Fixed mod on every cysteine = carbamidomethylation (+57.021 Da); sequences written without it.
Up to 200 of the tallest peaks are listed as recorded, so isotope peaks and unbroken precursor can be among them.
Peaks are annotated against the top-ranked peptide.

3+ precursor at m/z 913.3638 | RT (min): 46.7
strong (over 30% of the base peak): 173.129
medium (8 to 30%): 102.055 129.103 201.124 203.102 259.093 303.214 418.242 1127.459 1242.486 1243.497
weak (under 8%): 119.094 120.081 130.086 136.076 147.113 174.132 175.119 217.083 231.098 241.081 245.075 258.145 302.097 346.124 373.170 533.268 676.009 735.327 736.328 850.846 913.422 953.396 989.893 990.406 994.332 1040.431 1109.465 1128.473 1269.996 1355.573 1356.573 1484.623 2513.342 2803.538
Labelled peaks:
mz,ion
147.113,y1
303.214,y2
418.242,y3
533.268,y4
735.327,y6
953.396,y8
1040.431,y9
1127.459,y10
1242.486,y11
1355.573,y12
1484.623,y13
850.846,y15++
989.893,y17++
201.124,b2
258.145,b3
373.170,b4
129.103,y1-H2O
130.086,y1-NH3
1109.465,y10-H2O
173.129,a2
217.083,internal-DT
231.098,internal-EE-CO
241.081,internal-EE-H2O
245.075,internal-DE
259.093,internal-EE
302.097,internal-GDE
346.124,internal-TDE
102.055,immonium E
136.076,immonium Y
174.132,a2 iso1
736.328,y6 iso1
1128.473,y10 iso1
1243.497,y11 iso1
1356.573,y12 iso1
Call: SIGDEEEYDTDEIDSSSMSDDDRK
Assignment confidence: very strong, 99%
PTMs: none | Calculated mass: 2737.0668 Da | Precursor error: +1.0 ppm | Cleavages seen: 16 of 23 | Taxon: Homo sapiens | Order not shown by the fragments: S1-I2, Y8-D9, T10-D11, S17-M18, S19-D20

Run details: Material from Homo sapiens was analysed. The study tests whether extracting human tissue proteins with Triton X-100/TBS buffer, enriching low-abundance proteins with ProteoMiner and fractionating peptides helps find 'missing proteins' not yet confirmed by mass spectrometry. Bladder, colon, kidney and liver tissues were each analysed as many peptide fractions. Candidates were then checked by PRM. Conditions of this sample: material: kidney tissue; method: LC-MS/MS, Q Exactive HF. Which fragmentation method? HCD.